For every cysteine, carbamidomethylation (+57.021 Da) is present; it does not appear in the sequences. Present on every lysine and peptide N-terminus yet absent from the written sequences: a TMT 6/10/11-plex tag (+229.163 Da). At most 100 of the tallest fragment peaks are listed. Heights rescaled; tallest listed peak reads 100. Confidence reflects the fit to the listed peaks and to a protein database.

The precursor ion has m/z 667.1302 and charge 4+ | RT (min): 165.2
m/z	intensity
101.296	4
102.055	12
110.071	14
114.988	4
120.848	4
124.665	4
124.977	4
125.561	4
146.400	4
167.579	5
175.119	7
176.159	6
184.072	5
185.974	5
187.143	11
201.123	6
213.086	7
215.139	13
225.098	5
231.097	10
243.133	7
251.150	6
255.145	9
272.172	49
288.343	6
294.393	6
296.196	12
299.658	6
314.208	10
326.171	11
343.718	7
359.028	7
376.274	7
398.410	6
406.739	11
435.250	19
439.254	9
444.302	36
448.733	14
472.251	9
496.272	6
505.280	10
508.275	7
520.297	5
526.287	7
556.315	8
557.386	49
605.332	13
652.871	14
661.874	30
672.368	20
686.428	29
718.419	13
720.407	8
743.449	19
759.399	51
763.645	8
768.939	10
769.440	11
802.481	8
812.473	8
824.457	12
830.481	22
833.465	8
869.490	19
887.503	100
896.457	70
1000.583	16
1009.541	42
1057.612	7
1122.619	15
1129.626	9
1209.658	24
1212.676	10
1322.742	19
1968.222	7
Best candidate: TLLEGSGLETILSIIHSSLAEPR
Conf.: almost certain, 99%
Elemental formula: C115[13C]4H202N29[15N]O38; Precursor mass error: +0.6 ppm; Bonds covered: 19 of 22; Stretches of unproven order: T1-L2, S18-L19, A20-E21
Fragment assignments:
| m/z | ion |
|---|---|
| 102.06 | Imm-E |
| 110.07 | Imm-H |
| 175.12 | y1 |
| 187.14 | int(TI-28) |
| 201.12 | int(LS) |
| 213.09 | int(ET-18) |
| 215.14 | int(TI) |
| 225.10 | int(HS) |
| 231.10 | int(ET) |
| 243.13 | int(LE) |
| 251.15 | int(IH) |
| 255.15 | y2-17 |
| 272.17 | y2 |
| 296.20 | int(ILS-18) |
| 314.21 | int(ILS) |
| 444.30 | b2 |
| 448.73 | y8^2 |
| 472.25 | y4 |
| 496.27 | y9-18^2 |
| 505.28 | y9^2 |
| 557.39 | b3 |
| 605.33 | y11^2 |
| 652.87 | y12-18^2 |
| 661.87 | y12^2 |
| 672.37 | y6 |
| 686.43 | b4 |
| 718.42 | y13^2 |
| 743.45 | b5 |
| 759.40 | y7 |
| 768.94 | y14^2 |
| 769.44 | y14^2 13C |
| 802.48 | a6 |
| 812.47 | b6-18 |
| 824.46 | y15-18^2 |
| 830.48 | b6 |
| 833.47 | y15^2 |
| 869.49 | b7-18 |
| 887.50 | b7 |
| 896.46 | y8 |
| 1000.58 | b8 |
| 1009.54 | y9 |
| 1122.62 | y10 |
| 1129.63 | b9 |
| 1209.66 | y11 |
| 1212.68 | b10-18 |
| 1322.74 | y12 |

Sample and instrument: Derived from Felis catus. Experimental condition: material: kidney medulla. Cleavage enzyme: trypsin. The instrument was Orbitrap Fusion Lumos.